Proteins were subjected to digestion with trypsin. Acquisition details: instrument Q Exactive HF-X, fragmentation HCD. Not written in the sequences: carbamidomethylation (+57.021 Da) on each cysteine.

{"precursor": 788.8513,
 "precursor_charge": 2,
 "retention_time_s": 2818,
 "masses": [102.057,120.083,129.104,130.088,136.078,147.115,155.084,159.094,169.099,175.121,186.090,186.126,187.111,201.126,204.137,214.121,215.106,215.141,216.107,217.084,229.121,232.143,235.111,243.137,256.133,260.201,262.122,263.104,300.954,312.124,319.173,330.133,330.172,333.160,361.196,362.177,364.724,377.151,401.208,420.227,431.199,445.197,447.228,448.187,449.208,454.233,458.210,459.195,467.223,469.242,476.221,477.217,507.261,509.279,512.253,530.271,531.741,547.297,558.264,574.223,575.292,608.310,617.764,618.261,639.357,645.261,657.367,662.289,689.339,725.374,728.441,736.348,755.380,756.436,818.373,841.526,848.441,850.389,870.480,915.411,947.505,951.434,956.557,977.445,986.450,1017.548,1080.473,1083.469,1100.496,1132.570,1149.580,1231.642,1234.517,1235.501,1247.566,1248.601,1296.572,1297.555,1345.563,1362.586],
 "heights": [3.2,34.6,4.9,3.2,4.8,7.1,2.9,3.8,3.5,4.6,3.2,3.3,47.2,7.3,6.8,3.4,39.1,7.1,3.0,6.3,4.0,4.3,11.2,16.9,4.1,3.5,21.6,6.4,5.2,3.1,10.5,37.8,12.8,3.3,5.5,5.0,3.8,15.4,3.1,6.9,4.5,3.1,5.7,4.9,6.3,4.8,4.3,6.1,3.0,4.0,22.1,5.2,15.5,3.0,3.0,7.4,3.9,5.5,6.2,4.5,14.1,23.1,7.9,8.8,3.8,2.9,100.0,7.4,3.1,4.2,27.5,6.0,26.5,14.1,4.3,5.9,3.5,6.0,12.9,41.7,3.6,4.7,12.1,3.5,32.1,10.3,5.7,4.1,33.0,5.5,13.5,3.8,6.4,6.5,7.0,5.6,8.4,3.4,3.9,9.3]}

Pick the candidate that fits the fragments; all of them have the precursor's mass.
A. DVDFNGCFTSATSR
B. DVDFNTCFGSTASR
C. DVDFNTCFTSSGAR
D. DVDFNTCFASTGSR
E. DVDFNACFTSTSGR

E; DVDFNACFTSTSGR. The number of matched b and y ions is 7 for A, 7 for B, 7 for C, 10 for D and 16 for E.

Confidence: 99%
Assignments:
120.083  imm F
175.121  y1+
186.090  internal-NA
187.111  a2+
215.106  b2+
232.143  y2+
235.111  internal-DF-CO
262.122  internal-FN
263.104  internal-DF
312.124  b3-H2O+
330.133  b3+
333.160  internal-FNA
362.177  internal-VDF
377.151  internal-DFN
420.227  y4+
448.187  internal-DFNA
449.208  y8-H2O++
458.210  y8++
459.195  b4-H2O+
476.221  internal-VDFN
507.261  y5+
574.223  b5-NH3+
608.310  y6+
645.261  b6-NH3+
662.289  b6+
755.380  y7+
915.411  y8+
986.450  y9+
1083.469  y10-NH3+
1100.496  y10+
1247.566  y11+
1345.563  b12+
1362.586  y12+